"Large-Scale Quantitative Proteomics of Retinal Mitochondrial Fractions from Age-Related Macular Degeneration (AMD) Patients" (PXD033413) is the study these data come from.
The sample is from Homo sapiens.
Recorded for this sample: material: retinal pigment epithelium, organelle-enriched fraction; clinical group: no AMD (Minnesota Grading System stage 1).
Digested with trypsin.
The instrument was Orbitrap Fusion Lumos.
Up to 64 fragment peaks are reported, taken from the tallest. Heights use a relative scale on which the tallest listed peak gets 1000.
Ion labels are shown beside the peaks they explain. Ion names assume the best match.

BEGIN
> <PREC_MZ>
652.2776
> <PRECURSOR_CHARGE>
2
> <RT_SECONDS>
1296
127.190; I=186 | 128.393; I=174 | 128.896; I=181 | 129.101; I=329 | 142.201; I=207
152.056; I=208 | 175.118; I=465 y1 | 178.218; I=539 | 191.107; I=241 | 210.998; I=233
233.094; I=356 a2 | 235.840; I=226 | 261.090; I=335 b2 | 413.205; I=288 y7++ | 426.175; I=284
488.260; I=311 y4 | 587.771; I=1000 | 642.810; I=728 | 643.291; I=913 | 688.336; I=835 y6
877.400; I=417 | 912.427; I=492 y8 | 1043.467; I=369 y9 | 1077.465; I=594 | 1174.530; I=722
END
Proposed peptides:
  EMMSHAEGQQR (99%)
PTMs: none; Share of listed intensity explained: 32%; Backbone bonds with an ion: 6 of 10; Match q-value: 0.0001; Protein match: Oxysterol-binding protein-related protein 11 (OSBPL11, Q9BXB4); Protein positions: 222-232; Species: Homo sapiens; Observed mass: 1302.541 Da